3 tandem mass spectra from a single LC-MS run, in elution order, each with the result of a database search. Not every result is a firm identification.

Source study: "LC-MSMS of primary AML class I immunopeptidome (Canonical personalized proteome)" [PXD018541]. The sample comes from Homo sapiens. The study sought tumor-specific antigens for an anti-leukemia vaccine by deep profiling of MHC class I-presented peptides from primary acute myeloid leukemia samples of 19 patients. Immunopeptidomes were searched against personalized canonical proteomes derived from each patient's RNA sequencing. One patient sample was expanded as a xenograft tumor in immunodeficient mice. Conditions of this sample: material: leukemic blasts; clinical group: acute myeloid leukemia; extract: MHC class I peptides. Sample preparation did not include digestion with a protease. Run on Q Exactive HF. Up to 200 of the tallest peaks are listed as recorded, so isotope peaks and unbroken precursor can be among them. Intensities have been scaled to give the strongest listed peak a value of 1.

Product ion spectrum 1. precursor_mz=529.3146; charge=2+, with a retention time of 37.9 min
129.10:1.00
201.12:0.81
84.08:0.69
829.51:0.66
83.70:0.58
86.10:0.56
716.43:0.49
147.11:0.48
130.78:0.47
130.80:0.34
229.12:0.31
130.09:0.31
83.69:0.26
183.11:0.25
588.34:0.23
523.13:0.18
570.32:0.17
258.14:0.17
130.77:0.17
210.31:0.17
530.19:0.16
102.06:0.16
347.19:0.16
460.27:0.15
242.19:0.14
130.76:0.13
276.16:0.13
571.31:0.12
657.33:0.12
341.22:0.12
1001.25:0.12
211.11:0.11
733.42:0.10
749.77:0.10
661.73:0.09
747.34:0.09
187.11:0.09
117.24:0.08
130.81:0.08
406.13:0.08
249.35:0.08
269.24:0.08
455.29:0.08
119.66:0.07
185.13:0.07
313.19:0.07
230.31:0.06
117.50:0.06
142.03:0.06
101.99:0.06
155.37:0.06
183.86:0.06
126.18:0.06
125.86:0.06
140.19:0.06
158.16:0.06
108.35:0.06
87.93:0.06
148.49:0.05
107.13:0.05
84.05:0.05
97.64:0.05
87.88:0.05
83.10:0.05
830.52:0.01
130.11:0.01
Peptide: EVLKQLAEK - 99%
Molecular formula: C47H84N12O15
Species: Homo sapiens
Peaks accounted for: 84.05 E-H2O immonium; 84.08 K-NH3 immonium; 86.10 L/I immonium; 102.06 a1; 129.10 y1-H2O; 130.09 y1-NH3; 130.11 y1-H2O iso1; 147.11 y1; 185.13 LA internal; 201.12 a2; 211.11 b2-H2O; 229.12 b2; 242.19 LK internal; 258.14 y2-H2O; 276.16 y2; 313.19 QLA internal; 347.19 y3; 460.27 y4; 570.32 y5-H2O; 571.31 y5-NH3; 588.34 y5; 716.43 y6; 829.51 y7; 830.52 y7 iso1

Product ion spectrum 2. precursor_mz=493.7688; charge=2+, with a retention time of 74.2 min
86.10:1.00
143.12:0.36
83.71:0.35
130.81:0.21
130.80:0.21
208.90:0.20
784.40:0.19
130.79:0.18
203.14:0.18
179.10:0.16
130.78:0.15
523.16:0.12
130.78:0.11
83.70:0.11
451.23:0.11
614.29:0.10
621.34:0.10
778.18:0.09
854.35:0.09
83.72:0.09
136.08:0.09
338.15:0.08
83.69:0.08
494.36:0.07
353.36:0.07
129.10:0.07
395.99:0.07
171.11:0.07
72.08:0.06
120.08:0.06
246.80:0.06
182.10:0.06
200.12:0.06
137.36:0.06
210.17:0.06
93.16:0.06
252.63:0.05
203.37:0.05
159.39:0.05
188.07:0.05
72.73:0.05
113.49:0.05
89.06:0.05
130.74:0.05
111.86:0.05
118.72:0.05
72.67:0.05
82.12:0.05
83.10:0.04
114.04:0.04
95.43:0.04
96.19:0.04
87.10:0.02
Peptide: unknown

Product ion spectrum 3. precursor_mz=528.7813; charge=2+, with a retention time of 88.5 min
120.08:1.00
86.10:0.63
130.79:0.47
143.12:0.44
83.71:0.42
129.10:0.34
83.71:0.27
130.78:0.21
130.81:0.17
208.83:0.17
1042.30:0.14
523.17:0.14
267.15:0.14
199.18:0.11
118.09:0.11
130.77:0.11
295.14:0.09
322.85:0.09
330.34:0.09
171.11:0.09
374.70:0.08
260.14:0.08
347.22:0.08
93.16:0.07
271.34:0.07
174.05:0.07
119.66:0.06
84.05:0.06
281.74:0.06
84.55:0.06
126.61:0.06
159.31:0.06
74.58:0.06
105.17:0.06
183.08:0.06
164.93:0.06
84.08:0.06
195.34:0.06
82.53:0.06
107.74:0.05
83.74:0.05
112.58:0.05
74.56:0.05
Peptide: unknown